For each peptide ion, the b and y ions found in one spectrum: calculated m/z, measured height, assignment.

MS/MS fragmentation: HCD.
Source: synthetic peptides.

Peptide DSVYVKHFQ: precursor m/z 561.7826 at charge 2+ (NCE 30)
147.08	100	y1
203.07	31	b2
294.14	25	y2
302.13	24	b3
411.22	44	y6^2
415.21	5	b7^2
431.20	45	y3
460.75	34	y7^2
465.20	13	b4
488.75	4	b8^2
504.27	19	y8^2
559.30	36	y4
564.27	4	b5
658.37	47	y5
821.43	90	y6
829.42	4	b7
920.50	9	y7
976.49	13	b8

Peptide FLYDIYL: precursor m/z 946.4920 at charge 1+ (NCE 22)
261.16	16	b2
295.17	6	y2
408.25	2	y3
424.22	10	b3
523.28	3	y4
539.25	77	b4
652.33	100	b5
686.34	7	y5
815.40	45	b6

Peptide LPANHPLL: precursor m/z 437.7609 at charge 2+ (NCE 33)
132.10	31	y1
211.14	45	b2
245.19	13	y2
267.15	2	b5^2
282.18	2	b3
315.67	39	b6^2
342.24	50	y3
372.21	5	b7^2
381.22	100	y7^2
396.22	2	b4
479.30	10	y4
533.28	30	b5
593.34	12	y5
630.34	22	b6
664.38	45	y6
743.42	7	b7
761.43	64	y7

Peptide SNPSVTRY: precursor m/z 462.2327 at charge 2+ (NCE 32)
182.08	8	y1
202.08	26	b2
338.18	3	y2
361.70	62	y6^2
439.23	19	y3
538.30	29	y4
625.33	75	y5
722.38	100	y6

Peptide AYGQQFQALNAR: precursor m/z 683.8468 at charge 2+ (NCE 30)
175.12	9	y1
235.11	37	b2
246.16	11	y2
292.13	7	b3
360.20	35	y3
420.19	11	b4
473.28	33	y4
538.29	2	y9^2
544.32	51	y5
548.25	8	b5
566.80	3	y10^2
648.33	3	y11^2
672.38	64	y6
695.31	3	b6
819.45	100	y7
894.41	2	b8
947.51	75	y8
1075.56	7	y9
1132.59	42	y10

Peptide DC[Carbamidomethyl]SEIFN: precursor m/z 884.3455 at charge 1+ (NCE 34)
133.06	30	y1
276.06	100	b2
280.13	24	y2
363.10	32	b3
393.21	3	y3
492.14	54	b4
605.22	7	b5

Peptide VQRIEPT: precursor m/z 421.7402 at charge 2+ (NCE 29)
120.07	7	y1
217.12	74	y2
228.13	5	b2
313.68	11	b5^2
362.21	12	b6^2
384.24	7	b3
497.32	7	b4
615.35	13	y5
626.36	100	b5
743.40	15	y6